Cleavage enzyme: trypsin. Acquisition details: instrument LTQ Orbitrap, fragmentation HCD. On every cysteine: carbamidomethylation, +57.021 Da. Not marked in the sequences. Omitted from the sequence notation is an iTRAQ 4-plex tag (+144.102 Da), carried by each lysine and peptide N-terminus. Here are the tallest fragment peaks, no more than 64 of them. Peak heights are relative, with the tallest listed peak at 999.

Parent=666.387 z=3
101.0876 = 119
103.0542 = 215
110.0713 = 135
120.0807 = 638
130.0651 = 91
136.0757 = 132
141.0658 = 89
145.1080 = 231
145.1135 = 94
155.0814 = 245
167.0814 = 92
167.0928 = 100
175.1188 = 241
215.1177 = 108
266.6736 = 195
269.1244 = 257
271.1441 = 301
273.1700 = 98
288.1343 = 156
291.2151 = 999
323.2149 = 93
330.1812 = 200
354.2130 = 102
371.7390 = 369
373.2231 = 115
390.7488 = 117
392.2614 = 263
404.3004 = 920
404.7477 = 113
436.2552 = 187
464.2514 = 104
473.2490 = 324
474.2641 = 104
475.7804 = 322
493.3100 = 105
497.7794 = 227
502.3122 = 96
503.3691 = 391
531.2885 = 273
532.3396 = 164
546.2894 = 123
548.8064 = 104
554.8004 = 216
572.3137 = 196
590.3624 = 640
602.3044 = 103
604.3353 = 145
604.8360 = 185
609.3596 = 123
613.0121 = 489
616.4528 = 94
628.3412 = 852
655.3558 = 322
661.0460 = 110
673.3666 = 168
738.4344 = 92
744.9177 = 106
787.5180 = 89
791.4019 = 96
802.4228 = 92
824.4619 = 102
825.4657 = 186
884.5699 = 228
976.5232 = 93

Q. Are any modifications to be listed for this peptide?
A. Modifications to report: none.

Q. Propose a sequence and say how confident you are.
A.
1. QAEVTFVGHPGNLVIK	confident, 99%

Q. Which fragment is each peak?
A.
* 291.2151 = y1+
* 404.3004 = y2+
* 503.3691 = y3+
* 616.4528 = y4+
* 787.5180 = y6+
* 884.5699 = y7+
* 273.1700 = b1+
* 473.2490 = b3+
* 572.3137 = b4+
* 673.3666 = b5+
* 976.5232 = b8+
* 655.3558 = b5-H2O+
* 802.4228 = b6-H2O+
* 269.1244 = internal PGN
* 110.0713 = imm(H)
* 120.0807 = imm(F)
* 145.1080 = whole tag

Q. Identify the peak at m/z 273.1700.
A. m/z 273.1700 corresponds to b1+, i.e. the first residue (Q), charge 1+.